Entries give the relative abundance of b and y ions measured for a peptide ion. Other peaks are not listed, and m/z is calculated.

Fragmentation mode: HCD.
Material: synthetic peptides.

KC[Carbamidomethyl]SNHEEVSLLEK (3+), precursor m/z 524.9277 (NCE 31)
#1 {147.113, 0.580} y1
#2 {276.155, 0.340} y2
#3 {289.133, 0.060} b2
#4 {314.137, 0.420} b5^2
#5 {378.658, 0.420} b6^2
#6 {389.239, 0.220} y3
#7 {443.180, 0.430} b7^2
#8 {490.208, 0.100} b4
#9 {492.714, 0.190} b8^2
#10 {502.324, 0.130} y4
#11 {536.230, 0.410} b9^2
#12 {542.288, 0.150} y9^2
#13 {589.356, 1.000} y5
#14 {592.772, 0.350} b10^2
#15 {627.267, 0.210} b5
#16 {642.825, 0.180} y11^2
#17 {649.314, 0.140} b11^2
#18 {688.424, 0.290} y6
#19 {713.835, 0.200} b12^2
#20 {722.840, 0.840} y12^2
#21 {756.309, 0.160} b6
#22 {817.467, 0.440} y7
#23 {885.352, 0.190} b7
#24 {946.509, 0.240} y8
#25 {984.420, 0.030} b8
#26 {1071.452, 0.030} b9
#27 {1083.568, 0.020} y9
#28 {1184.536, 0.060} b10

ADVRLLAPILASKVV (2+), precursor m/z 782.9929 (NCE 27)
#1 {217.155, 0.023} y2
#2 {345.250, 0.068} y3
#3 {418.753, 0.045} b8^2
#4 {432.282, 0.068} y4
#5 {475.295, 0.045} b9^2
#6 {503.319, 0.045} y5
#7 {531.837, 0.114} b10^2
#8 {567.356, 0.136} b11^2
#9 {610.872, 0.045} b12^2
#10 {668.409, 0.045} b6
#11 {674.919, 0.114} b13^2
#12 {689.961, 0.659} y13^2
#13 {724.453, 1.000} b14^2
#14 {739.446, 0.159} b7
#15 {826.540, 0.045} y8
#16 {949.583, 0.114} b9
#17 {1062.667, 0.136} b10
#18 {1133.704, 0.227} b11
#19 {1220.736, 0.227} b12
#20 {1348.831, 0.023} b13

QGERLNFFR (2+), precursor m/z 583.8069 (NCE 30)
#1 {175.119, 0.040} y1
#2 {426.746, 0.010} y6^2
#3 {583.299, 0.010} y4
#4 {584.315, 1.000} b5
#5 {696.383, 0.010} y5
#6 {992.495, 0.010} b8

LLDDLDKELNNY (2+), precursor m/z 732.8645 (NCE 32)
#1 {182.081, 0.250} y1
#2 {227.175, 1.000} b2
#3 {296.124, 0.350} y2
#4 {342.202, 0.350} b3
#5 {410.167, 0.090} y3
#6 {457.229, 0.500} b4
#7 {523.251, 0.060} y4
#8 {570.313, 0.140} b5
#9 {685.340, 0.170} b6
#10 {780.389, 0.200} y6
#11 {813.435, 0.130} b7
#12 {895.416, 0.350} y7
#13 {942.478, 0.720} b8
#14 {1008.500, 0.180} y8
#15 {1055.562, 0.420} b9
#16 {1123.527, 0.190} y9
#17 {1169.605, 0.230} b10
#18 {1238.554, 0.680} y10
#19 {1283.648, 0.100} b11
#20 {1351.638, 0.090} y11

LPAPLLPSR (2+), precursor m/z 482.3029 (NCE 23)
#1 {211.144, 0.330} b2
#2 {282.181, 0.460} b3
#3 {341.716, 0.620} y6^2
#4 {359.204, 0.110} y3
#5 {377.235, 0.290} y7^2
#6 {379.234, 0.020} b4
#7 {425.761, 1.000} y8^2
#8 {472.288, 0.040} y4
#9 {492.318, 0.020} b5
#10 {585.372, 0.030} y5
#11 {605.402, 0.020} b6
#12 {682.425, 0.330} y6
#13 {753.462, 0.180} y7
#14 {850.515, 0.040} y8

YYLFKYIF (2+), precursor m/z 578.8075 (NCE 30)
#1 {166.086, 0.750} y1
#2 {279.170, 0.090} y2
#3 {327.134, 1.000} b2
#4 {440.218, 0.210} b3
#5 {442.234, 0.050} y3
#6 {570.329, 0.330} y4
#7 {587.286, 0.040} b4
#8 {715.381, 0.220} b5
#9 {717.397, 0.370} y5
#10 {830.481, 0.390} y6
#11 {878.445, 0.340} b6
#12 {991.529, 0.100} b7
#13 {993.544, 0.110} y7

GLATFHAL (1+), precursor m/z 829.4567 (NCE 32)
#1 {171.113, 0.080} b2
#2 {242.150, 0.080} b3
#3 {340.198, 1.000} y3
#4 {343.198, 0.150} b4
#5 {487.266, 0.230} y4
#6 {588.314, 0.080} y5
#7 {627.325, 0.650} b6
#8 {659.351, 0.070} y6
#9 {698.362, 0.560} b7

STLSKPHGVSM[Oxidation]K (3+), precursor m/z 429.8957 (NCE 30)
#1 {147.113, 0.150} y1
#2 {189.087, 0.490} b2
#3 {294.148, 0.040} y2
#4 {302.171, 0.010} b3
#5 {337.668, 0.080} y6^2
#6 {376.208, 0.010} b7^2
#7 {381.180, 0.120} y3
#8 {386.195, 0.480} y7^2
#9 {450.242, 0.300} y8^2
#10 {480.249, 0.050} y4
#11 {493.758, 1.000} y9^2
#12 {497.769, 0.010} b10^2
#13 {537.270, 0.280} y5
#14 {550.300, 1.000} y10^2
#15 {600.824, 0.140} y11^2
#16 {674.329, 0.130} y6
#17 {771.382, 0.960} y7
#18 {899.477, 0.030} y8
#19 {907.500, 0.030} b9
#20 {986.509, 0.040} y9

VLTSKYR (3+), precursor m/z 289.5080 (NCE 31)
#1 {175.119, 0.870} y1
#2 {277.158, 0.250} y4^2
#3 {327.682, 0.360} y5^2
#4 {338.182, 0.630} y2
#5 {466.277, 0.360} y3
#6 {553.309, 1.000} y4
#7 {654.357, 0.790} y5

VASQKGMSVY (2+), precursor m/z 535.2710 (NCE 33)
#1 {171.113, 0.400} b2
#2 {182.081, 1.000} y1
#3 {258.145, 0.050} b3
#4 {281.150, 0.100} y2
#5 {514.298, 0.060} b5
#6 {571.320, 0.060} b6
#7 {684.339, 0.190} y6
#8 {702.360, 0.090} b7
#9 {789.392, 0.430} b8
#10 {812.397, 0.030} y7
#11 {888.461, 0.150} b9
#12 {899.429, 0.290} y8
#13 {970.466, 0.160} y9

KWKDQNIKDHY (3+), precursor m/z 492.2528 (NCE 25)
#1 {182.081, 0.410} y1
#2 {315.182, 0.070} b2
#3 {319.140, 0.090} y2
#4 {459.227, 0.240} y7^2
#5 {516.741, 0.110} y8^2
#6 {562.262, 0.190} y4
#7 {578.809, 0.080} b9^2
#8 {580.788, 0.310} y9^2
#9 {647.339, 0.340} b10^2
#10 {673.828, 1.000} y10^2
#11 {675.346, 0.090} y5
#12 {1032.474, 0.120} y8